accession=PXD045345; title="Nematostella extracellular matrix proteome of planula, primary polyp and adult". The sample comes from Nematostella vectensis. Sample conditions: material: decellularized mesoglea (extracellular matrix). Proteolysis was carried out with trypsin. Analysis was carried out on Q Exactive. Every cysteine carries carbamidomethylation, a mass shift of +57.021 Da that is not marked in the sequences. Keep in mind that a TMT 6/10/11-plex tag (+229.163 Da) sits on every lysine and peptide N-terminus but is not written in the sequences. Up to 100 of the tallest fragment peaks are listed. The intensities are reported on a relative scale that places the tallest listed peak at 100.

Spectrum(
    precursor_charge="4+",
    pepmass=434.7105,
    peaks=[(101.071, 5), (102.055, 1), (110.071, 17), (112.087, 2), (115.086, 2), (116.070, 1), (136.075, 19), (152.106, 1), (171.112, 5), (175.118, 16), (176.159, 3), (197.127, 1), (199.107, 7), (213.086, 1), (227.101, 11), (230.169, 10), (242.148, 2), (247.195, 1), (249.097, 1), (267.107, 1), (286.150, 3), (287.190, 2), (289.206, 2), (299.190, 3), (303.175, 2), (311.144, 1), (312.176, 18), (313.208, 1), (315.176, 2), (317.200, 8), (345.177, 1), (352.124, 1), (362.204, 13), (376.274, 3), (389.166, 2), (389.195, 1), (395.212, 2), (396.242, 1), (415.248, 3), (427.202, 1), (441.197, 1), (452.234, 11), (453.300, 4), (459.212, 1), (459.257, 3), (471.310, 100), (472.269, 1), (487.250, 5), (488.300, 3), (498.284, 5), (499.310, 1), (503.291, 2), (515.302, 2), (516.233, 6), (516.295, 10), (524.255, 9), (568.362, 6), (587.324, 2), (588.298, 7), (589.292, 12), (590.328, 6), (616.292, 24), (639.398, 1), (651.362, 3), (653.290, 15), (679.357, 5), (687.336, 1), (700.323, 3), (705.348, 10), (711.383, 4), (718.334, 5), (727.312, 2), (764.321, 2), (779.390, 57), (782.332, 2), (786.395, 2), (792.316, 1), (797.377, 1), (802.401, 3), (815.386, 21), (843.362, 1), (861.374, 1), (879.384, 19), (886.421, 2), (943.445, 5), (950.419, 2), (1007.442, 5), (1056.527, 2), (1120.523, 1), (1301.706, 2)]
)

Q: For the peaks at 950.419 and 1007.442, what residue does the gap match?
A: The distance between the peaks is 57.023, which fits the residue mass of glycine (G), 57.021.

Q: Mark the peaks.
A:
175.118,y1
459.212,y3
516.233,y4
653.290,y5
782.332,y6
879.384,y7
950.419,y8
1007.442,y9
1120.523,y10
487.250,b2
616.292,b3
786.395,b5
395.212,y3-CH4SO
441.197,y3-H2O
452.234,y4-CH4SO
589.292,y5-CH4SO
718.334,y6-CH4SO
764.321,y6-H2O
815.386,y7-CH4SO
861.374,y7-H2O
886.421,y8-CH4SO
943.445,y9-CH4SO
1056.527,y10-CH4SO
362.204,a1
459.257,a2
588.298,a3
242.148,internal-LGA
102.055,imm E
110.071,imm H
112.087,imm R-NH3
230.169,cleaved tag

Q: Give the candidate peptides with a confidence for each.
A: CPELGAPEHGHM[Oxidation]R, high